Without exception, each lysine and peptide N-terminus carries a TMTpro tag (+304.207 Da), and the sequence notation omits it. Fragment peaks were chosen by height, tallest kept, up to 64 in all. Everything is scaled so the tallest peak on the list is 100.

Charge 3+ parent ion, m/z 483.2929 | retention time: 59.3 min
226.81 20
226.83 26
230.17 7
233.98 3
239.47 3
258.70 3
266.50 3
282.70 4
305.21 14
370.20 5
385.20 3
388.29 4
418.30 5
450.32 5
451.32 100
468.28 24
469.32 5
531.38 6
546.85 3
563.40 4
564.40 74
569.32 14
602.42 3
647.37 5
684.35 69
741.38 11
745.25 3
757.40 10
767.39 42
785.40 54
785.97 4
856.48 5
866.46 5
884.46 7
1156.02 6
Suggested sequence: YTDTVLK
Confidence in the match: confident
PTMs: only the fixed ones
Elemental formula: C54[13C]14H112N10[15N]4O19
Calculated mass: 1446.8579 Da
Intensity explained: 76%
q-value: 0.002
Order taken from the database: none
Peak annotations: y1 (451.32), y2 (564.40), y2++ (282.70), b1 (468.28), b2 (569.32), b3 (684.35), b4 (785.40), b5 (884.46), b4-H2O (767.39), b5-H2O (866.46), a4 (757.40), a5 (856.48), whole tag (305.21)

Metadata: Source species: Bdellovibrio bacteriovorus HD100. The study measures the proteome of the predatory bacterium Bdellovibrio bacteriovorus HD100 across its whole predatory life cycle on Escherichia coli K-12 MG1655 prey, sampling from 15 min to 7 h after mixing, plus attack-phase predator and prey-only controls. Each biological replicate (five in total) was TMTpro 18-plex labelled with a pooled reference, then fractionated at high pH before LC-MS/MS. Experimental condition: strain: HD100 and K-12 MG1655; material: cell pellet; genotype: wild type; medium: Ca/HEPES buffer. Cleaved with trypsin. The mass spectrometer used for acquisition was Orbitrap Fusion Lumos.